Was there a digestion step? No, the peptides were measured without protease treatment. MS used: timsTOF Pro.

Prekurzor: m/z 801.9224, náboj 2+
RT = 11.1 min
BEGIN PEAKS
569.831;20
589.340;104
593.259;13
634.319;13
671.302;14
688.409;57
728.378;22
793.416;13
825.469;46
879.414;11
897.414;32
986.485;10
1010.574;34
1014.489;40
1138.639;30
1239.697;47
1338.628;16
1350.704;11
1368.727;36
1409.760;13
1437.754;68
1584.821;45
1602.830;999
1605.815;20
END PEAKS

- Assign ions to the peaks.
  589.340 y5 | 688.409 y6 +V | 825.469 y7 +H | 1010.574 y9 +GK | 1138.639 y11 +GA | 569.831 y11++ | 1239.697 y12 +T | 1368.727 y13 +E | 728.378 y14++ +S | 593.259 b6 | 1014.489 b10 | 634.319 b12++ +PR | 1437.754 b14 +AV | 1350.704 y13-H2O | 897.414 b9-H2O | 1409.760 a14 | 793.416 precursor-NH3++ | 1602.830 precursor

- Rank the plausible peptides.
  FSETGAGKHVPRAVF
Probability correct: 0.99

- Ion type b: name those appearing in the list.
  b6, b10, b12 and b14.